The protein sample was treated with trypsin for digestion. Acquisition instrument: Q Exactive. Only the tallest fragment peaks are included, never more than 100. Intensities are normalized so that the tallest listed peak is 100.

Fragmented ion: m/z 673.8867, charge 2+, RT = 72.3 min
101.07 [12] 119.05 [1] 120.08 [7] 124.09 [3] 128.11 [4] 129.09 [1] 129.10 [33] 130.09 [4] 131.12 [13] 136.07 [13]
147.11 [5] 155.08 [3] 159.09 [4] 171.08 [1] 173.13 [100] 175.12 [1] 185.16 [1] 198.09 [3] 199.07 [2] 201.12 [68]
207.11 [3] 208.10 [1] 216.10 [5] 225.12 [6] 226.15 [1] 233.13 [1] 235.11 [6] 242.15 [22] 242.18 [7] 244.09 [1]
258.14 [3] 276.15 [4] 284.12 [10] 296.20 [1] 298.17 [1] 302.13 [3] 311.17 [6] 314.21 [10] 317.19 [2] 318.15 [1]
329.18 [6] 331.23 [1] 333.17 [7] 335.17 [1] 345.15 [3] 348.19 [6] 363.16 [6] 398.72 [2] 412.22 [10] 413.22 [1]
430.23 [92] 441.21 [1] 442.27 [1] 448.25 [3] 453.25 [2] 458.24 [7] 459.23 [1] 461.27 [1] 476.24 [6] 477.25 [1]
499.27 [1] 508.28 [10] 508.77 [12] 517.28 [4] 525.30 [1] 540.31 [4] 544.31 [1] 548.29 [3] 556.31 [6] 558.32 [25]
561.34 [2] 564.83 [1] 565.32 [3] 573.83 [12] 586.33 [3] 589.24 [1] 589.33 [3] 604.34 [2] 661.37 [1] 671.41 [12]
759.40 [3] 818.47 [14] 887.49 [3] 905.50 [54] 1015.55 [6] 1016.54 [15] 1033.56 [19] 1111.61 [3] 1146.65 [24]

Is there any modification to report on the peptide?
Nope.

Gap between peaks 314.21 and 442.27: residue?
Difference 128.06, in line with glutamine (Q) (residue mass 128.06).

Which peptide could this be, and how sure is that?
  TVLQSFLKPGEK (confident, 99%)

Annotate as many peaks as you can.
y1: 147.11
y2: 276.15
y3: 333.17
y4: 430.23
y5: 558.32
y6: 671.41
y7: 818.47
y8: 905.50
y8²⁺: 453.25
y9: 1033.56
y9²⁺: 517.28
y10: 1146.65
y10²⁺: 573.83
b2: 201.12
b3: 314.21
b4: 442.27
y1-H2O: 129.10
y1-NH3: 130.09
y2-H2O: 258.14
y4-H2O: 412.22
y5-H2O: 540.31
y9-H2O: 1015.55
y9-NH3: 1016.54
y9-H2O²⁺: 508.28
y9-NH3²⁺: 508.77
y10-H2O²⁺: 564.83
b3-H2O: 296.20
a2: 173.13
int(PG): 155.08
int(QS-H2O): 198.09
int(SF-CO): 207.11
int(QS): 216.10
int(KP): 226.15
int(SF): 235.11
int(LQ): 242.15
int(LK): 242.18
int(PGE): 284.12
int(LQS-H2O): 311.17
int(LQS): 329.18
int(QSF-H2O): 345.15
int(SFL): 348.19
int(QSF): 363.16
imm Q: 101.07
imm F: 120.08

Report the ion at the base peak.
The signal at m/z 173.13 is annotated a2: the first 2 residues (TV), charge 1+, minus CO.

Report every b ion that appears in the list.
b2, b3 and b4.

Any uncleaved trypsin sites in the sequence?
Zero missed sites.

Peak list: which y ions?
y1, y2, y3, y4, y5, y6, y7, y8, y9 and y10.